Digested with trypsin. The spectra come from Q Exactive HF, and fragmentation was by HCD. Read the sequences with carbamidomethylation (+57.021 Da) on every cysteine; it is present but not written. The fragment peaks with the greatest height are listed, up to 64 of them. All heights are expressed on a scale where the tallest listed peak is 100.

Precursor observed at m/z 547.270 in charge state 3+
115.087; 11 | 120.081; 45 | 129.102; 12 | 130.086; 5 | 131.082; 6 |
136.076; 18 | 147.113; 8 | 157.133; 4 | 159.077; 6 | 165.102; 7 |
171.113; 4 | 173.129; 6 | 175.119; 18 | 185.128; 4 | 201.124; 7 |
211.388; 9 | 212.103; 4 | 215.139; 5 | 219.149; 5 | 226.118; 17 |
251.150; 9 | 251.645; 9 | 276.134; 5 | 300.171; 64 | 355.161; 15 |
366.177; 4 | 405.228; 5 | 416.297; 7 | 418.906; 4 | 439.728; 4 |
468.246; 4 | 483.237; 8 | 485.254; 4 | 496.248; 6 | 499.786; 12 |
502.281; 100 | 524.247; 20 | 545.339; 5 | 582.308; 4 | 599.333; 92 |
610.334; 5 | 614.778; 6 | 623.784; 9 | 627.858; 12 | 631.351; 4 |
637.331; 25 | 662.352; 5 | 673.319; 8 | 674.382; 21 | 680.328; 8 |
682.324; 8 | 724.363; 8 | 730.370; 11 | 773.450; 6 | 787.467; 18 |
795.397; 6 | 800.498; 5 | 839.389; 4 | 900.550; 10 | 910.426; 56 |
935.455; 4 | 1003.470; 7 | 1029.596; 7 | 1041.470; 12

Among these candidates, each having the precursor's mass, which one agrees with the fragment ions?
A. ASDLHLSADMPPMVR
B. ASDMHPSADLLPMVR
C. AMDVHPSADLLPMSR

Selected: A, ASDLHLSADMPPMVR. Matched ions (b and y): 15 for A, 5 for B and 1 for C.

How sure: 0.99
Peak assignments: y1 175.119 | y3 405.228 | y4 502.281 | y4^2+ 251.645 | y5 599.333 | y5^2+ 300.171 | y6 730.370 | y9 1003.470 | b2 159.077 | b5 524.247 | b6 637.331 | b7 724.363 | b8 795.397 | b9 910.426 | b10 1041.470 | y4-17 485.254 | y5-17 582.308 | a2 131.082 | internal LS-28 173.129 | internal LS 201.124 | internal LH 251.150 | internal DLH 366.177
Apparently also in the isolation window: IPNTHLVM[Oxidation]HGSSSVPQELLEEIRK [z=5] - y1 147.113 | y3 416.297 | y4 545.339 | y5 674.382 | y6 787.467 | y7 900.550 | y8 1029.596